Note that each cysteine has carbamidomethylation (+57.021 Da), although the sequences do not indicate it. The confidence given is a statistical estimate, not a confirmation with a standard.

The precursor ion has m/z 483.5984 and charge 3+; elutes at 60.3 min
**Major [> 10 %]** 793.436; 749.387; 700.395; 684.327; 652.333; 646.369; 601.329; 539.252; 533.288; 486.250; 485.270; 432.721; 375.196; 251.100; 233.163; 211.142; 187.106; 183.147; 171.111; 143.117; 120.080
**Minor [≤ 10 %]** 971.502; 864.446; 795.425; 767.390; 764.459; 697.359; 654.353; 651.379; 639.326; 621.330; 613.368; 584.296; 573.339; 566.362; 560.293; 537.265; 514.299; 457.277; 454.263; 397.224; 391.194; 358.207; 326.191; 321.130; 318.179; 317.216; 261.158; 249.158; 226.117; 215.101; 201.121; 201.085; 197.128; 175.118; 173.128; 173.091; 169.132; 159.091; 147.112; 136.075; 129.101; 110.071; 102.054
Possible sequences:
- DKPIFVPLSNYR: very high
Modifications: none | Backbone bonds with an ion: 6 of 11 | From protein: Napsin-A (NAPSA, O96009) | Precursor neutral mass: 1447.773 Da | Termini: one end was not made by the enzyme | Order not fixed by the main ion series: D1-I4, S9-Y11
Peaks accounted for:
- 175.118: y1
- 539.252: y4
- 652.333: y5
- 749.387: y6
- 375.196: y6^2
- 454.263: b4
- 601.329: b5
- 700.395: b6
- 226.117: b2-H2O
- 584.296: b5-NH3
- 358.207: internal PIF
- 457.277: internal PIFV
- 120.080: imm F
- 136.075: imm Y

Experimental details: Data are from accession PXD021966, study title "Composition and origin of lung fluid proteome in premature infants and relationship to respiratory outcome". Origin (species): Homo sapiens. Sample conditions: material: tracheal aspirate; clinical group: intubated premature infant with lung injury. Enzyme: trypsin. Peptides were fragmented with HCD and the spectra were recorded on Q Exactive.